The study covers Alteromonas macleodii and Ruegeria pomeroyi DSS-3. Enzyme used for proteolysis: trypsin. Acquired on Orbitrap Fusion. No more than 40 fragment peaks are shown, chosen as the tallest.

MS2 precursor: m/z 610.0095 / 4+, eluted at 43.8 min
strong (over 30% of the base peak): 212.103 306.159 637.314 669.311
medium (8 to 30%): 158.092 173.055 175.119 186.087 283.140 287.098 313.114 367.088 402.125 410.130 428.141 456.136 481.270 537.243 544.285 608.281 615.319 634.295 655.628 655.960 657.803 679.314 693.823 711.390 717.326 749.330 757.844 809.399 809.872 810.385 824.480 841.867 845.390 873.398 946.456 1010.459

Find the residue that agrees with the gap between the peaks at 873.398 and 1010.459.
The gap amounts to 137.061; the matching residue is histidine (H) at residue mass 137.059.

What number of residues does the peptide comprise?
Residues: 24.

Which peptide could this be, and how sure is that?
- DGNDAPNAGQC[Carbamidomethyl]PVMHGHAAGTGM[Oxidation]R [almost certain]

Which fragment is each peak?
158.092  y1-NH3+
173.055  b2+
175.119  y1+
283.140  internal APN
287.098  b3+
402.125  b4+
456.136  b5-NH3+
537.243  y5+
544.285  y6-CH4SO+
608.281  y6+
615.319  y7-CH4SO+
637.314  y13-CH4SO++
655.628  y19+++
655.960  y19+++ 13C
669.311  y13++
679.314  y7+
717.326  y14-CH4SO++
749.330  y14++
809.399  y9-CH4SO+
809.872  y16-CH4SO++
841.867  y16++
873.398  y9+
946.456  y10-CH4SO+
1010.459  y10+

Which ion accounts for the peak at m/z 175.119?
The ion y1+ gives the peak at m/z 175.119; it corresponds to the last residue (R), charge 1+.